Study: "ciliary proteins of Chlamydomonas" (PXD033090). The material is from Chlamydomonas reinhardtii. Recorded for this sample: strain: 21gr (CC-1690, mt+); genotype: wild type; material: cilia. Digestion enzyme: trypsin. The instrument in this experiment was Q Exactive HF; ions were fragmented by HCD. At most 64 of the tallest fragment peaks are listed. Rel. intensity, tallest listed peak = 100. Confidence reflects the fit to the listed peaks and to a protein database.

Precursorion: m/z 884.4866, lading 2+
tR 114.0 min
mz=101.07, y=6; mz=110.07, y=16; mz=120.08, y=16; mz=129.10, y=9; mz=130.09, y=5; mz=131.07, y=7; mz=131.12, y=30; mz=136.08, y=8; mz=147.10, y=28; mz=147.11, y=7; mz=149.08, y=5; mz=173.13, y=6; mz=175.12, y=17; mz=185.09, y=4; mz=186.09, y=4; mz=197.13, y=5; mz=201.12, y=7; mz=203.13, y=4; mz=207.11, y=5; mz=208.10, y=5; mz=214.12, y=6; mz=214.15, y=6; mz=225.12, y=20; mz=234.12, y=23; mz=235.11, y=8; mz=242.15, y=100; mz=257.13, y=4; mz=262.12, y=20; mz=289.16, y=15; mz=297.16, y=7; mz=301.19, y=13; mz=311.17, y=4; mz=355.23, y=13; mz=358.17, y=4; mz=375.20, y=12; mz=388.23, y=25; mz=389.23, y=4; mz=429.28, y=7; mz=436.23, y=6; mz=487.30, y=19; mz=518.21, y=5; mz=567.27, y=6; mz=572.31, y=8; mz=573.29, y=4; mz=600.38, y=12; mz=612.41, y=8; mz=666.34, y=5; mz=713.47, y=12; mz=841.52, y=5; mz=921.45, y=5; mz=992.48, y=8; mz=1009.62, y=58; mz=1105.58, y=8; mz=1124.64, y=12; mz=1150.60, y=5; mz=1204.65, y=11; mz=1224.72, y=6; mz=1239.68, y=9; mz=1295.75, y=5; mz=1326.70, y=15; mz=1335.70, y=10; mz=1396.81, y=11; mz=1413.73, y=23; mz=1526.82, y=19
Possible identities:
1. LQLSSDDPAQLLVVNR - 99%
Modifications: none
Elemental formula: C76H130N22O26
Calculated mass: 1766.9527 Da
Bond coverage: 13 of 15
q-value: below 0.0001
Precursor neutral mass: 1766.959 Da
Order taken from the database: L1-Q2, P8-A9
Peak identities: imm Q at 101.07; int(LS-CO) at 173.13; y1 at 175.12; int(LS) at 201.12; int(VN) at 214.12; a2 at 214.15; b2-NH3 at 225.12; b2 at 242.15; y2 at 289.16; int(PAQ) at 297.16; b3 at 355.23; y3 at 388.23; y4 at 487.30; y5 at 600.38; y6 at 713.47; y7 at 841.52; y9 at 1009.62; y10 at 1124.64; y11 at 1239.68; y12 at 1326.70; y13 at 1413.73; y14 at 1526.82